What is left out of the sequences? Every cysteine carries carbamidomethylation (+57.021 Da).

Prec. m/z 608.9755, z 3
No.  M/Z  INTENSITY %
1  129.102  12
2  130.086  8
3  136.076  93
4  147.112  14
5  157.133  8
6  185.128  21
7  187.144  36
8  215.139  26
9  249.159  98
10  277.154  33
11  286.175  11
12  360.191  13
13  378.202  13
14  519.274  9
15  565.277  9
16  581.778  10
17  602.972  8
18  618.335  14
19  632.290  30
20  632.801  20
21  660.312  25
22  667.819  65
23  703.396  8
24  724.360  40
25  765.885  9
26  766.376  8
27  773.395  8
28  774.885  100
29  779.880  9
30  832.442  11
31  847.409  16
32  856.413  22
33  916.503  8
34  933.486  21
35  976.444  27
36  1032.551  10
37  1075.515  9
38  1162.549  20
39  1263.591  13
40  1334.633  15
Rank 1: LYTLATSVNEDRWEK (0.98)
Mods: none | Molecular formula: C81H125N21O27 | Calculated mass: 1823.9054 Da | Backbone bonds with an ion: 10 of 14 | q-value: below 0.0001 | Neutral mass: 1823.905 Da
Marked peaks: 147.112 = y1 | 618.335 = y4 | 976.444 = y7 | 1075.515 = y8 | 1162.549 = y9 | 581.778 = y9 2+ | 1263.591 = y10 | 1334.633 = y11 | 667.819 = y11 2+ | 724.360 = y12 2+ | 774.885 = y13 2+ | 856.413 = y14 2+ | 277.154 = b2 | 378.202 = b3 | 129.102 = y1-H2O | 130.086 = y1-NH3 | 765.885 = y13-H2O 2+ | 847.409 = y14-H2O 2+ | 360.191 = b3-H2O | 766.376 = b13-H2O 2+ | 249.159 = a2 | 602.972 = precursor-H2O 3+ | 187.144 = internal TL-CO | 215.139 = internal TL | 286.175 = internal TLA | 136.076 = Imm-Y
Likely interfering peptide: LAVTEALSGVEK, 2+, precursor 608.84. Ions: 185.128 = b2 | 519.274 = y5 | 703.396 = y7 | 832.442 = y8 | 933.486 = y9 | 1032.551 = y10

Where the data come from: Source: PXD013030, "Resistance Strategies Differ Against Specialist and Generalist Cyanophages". Sample conditions: organism: Synechococcus; treatment: cyanophage infection. The proteins had been digested by trypsin. Acquisition: HCD on Q Exactive.